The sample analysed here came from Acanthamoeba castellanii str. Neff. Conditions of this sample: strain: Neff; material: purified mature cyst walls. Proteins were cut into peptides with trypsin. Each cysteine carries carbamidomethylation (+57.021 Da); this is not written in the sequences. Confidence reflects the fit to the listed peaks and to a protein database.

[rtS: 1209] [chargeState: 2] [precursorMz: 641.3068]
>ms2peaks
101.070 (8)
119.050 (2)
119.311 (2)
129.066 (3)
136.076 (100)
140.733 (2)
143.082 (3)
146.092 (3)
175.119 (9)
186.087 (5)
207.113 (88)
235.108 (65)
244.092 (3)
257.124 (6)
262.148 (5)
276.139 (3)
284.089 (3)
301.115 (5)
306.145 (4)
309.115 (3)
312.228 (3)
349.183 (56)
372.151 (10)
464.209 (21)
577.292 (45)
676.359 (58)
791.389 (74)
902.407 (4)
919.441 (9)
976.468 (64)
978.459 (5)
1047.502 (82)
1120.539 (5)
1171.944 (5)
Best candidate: YAAGQDVLDSSR
Probability: 0.99
Lower-ranked matches: nothing close
Modified residues: none
Chemical formula: C53H84N16O21
Calculated mass: 1280.5997 Da
Precursor mass error: -0.5 ppm
Share of listed intensity explained: 95%
Bonds covered: 10 of 11
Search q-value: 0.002
Species: Acanthamoeba castellanii
Order not shown by the fragments: Y1-A2
Ions assigned: y1 +R (175.119); y2 +S (262.148); y3 +S (349.183); y4 +D (464.209); y5 +L (577.292); y6 +V (676.359); y7 +D (791.389); y8 +Q (919.441); y9 +G (976.468); y10 +A (1047.502); b2 +YA (235.108); b3 +A (306.145); y8-NH3 (902.407); a2 (207.113); int AG (129.066); int AA (143.082); int GQ (186.087); int QD (244.092); int AGQ (257.124); int GQD (301.115); int AGQD (372.151); imm. Q (101.070); imm. Y (136.076)